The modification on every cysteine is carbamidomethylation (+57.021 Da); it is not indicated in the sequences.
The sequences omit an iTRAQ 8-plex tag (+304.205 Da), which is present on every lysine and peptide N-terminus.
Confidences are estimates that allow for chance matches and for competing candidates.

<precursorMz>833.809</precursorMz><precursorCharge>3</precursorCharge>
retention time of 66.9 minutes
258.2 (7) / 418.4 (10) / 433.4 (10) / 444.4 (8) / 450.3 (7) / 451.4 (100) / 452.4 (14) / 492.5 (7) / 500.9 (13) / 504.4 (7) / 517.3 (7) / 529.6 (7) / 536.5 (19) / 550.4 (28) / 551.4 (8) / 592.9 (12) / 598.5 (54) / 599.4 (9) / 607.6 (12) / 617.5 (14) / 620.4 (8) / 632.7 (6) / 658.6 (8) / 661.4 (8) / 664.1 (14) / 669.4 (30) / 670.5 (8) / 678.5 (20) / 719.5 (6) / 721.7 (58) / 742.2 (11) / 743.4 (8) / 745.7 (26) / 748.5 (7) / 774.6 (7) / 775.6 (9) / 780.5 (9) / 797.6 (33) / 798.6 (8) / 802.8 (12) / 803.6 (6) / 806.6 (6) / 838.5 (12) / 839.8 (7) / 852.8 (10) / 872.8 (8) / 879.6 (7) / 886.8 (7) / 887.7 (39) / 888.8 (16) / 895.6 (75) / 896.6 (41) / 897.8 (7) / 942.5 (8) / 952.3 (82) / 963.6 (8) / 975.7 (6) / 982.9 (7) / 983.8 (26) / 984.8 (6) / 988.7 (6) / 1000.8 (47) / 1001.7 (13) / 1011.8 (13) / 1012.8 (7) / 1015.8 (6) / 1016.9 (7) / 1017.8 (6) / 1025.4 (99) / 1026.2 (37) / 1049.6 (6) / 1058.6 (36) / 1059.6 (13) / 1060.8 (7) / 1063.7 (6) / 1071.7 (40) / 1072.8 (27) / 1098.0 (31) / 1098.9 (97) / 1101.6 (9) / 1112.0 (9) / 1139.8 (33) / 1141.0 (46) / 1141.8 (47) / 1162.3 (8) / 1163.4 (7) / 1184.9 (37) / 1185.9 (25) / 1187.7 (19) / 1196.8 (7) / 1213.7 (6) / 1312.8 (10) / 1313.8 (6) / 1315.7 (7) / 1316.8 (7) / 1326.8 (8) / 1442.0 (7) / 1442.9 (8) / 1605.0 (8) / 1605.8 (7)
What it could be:
  LVLDAALALQEYGCQVK [confident, 99%]
Modifications: only the fixed ones | Chemical formula: C98[13C]14H187N27[15N]2O32S | Monoisotopic mass: 2498.4028 Da | Observed mass: 2498.405 Da | Order not fixed by the main ion series: L3-D4
Marked peaks: 418.4 b1, 433.4 y1-H2O, 444.4 b6²⁺, 451.4 y1, 452.4 y1+i, 517.3 b2, 536.5 b8²⁺, 550.4 y2, 551.4 y2+i, 592.9 b9²⁺, 658.6 y8²⁺, 661.4 y3-NH3, 678.5 y3, 721.7 b11²⁺, 745.7 b4, 838.5 y4, 887.7 b6, 888.8 b6+i, 895.6 y5, 896.6 y5+i, 975.7 b15²⁺, 1000.8 b7, 1001.7 b7+i, 1025.4 b16²⁺, 1058.6 y6, 1059.6 y6+i, 1071.7 b8, 1072.8 b8+i, 1184.9 b9, 1185.9 b9+i, 1187.7 y7, 1312.8 b10, 1313.8 b10+i, 1315.7 y8, 1316.8 y8+i, 1442.0 b11, 1442.9 b11+i, 1605.0 b12

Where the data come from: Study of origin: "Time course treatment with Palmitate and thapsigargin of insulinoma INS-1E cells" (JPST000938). In terms of species, the sample is from Rattus rattus. Digestion protease: trypsin. Which instrument and fragmentation? LTQ Orbitrap Velos and CID. Low-resolution MS/MS; allow 0.5 m/z on fragment masses.